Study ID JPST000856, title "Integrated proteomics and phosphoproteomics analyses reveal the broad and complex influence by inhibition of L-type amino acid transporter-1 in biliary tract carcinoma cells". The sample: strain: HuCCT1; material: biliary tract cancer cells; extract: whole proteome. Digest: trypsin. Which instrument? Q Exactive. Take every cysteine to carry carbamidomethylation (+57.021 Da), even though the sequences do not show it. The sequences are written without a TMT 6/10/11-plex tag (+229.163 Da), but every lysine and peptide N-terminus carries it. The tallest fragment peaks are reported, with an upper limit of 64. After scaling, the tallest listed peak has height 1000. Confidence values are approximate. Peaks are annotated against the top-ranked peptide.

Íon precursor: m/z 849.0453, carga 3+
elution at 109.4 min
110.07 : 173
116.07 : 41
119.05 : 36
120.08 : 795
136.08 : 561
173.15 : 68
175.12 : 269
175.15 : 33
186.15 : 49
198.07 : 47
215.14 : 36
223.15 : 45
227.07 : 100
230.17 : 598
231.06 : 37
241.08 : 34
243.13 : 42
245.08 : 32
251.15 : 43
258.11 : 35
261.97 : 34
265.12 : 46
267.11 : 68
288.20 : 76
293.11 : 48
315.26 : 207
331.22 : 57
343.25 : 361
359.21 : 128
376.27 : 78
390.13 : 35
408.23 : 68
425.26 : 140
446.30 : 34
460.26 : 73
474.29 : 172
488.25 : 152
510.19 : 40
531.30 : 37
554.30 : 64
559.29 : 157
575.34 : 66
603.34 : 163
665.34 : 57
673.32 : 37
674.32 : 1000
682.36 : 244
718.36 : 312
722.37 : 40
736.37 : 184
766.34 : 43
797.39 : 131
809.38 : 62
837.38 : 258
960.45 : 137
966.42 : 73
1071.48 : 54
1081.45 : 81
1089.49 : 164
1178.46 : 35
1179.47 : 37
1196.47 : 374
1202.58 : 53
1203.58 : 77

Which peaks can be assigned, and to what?
y1 +R (175.12), y2 +I (288.20), y3 +H (425.26), y4 +E (554.30), y5 +Q (682.36), y6 +D (797.39), y7 +Y (960.45), y8 +E (1089.49), y9 +L (1202.58), b1 +E (359.21), b2 +E (488.25), b3 +A (559.29), b4 +D (674.32), b5 +Y (837.38), b6 +E (966.42), b7 +D (1081.45), b8 +D (1196.47), y3-NH3 (408.23), y5-NH3 (665.34), y8-H2O (1071.48), b8-H2O (1178.46), a1 (331.22), a2 (460.26), a3 (531.30), a5 (809.38), int(LE-CO) (215.14), int(HI-CO) (223.15), int(ED-H2O) (227.07), int(DD) (231.06), int(LE) (243.13), int(ED) (245.08), int(HI) (251.15), int(QE) (258.11), int(YE-CO) (265.12), int(EH) (267.11), int(YE) (293.11), int(DQEH) (510.19), immonium H (110.07), immonium F (120.08), immonium Y (136.08), tag ion (230.17), b8-H2O iso1 (1179.47), y9 iso1 (1203.58)

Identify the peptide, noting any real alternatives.
1. EEADYEDDFLEYDQEHIR | 99%

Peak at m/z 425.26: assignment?
The peak at m/z 425.26 is y3: the last 3 residues (HIR), charge 1+.

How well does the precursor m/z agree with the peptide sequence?
The calculated m/z comes out at 849.0450, for an error of +0.4 ppm.

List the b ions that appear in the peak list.
b1, b2, b3, b4, b5, b6, b7 and b8.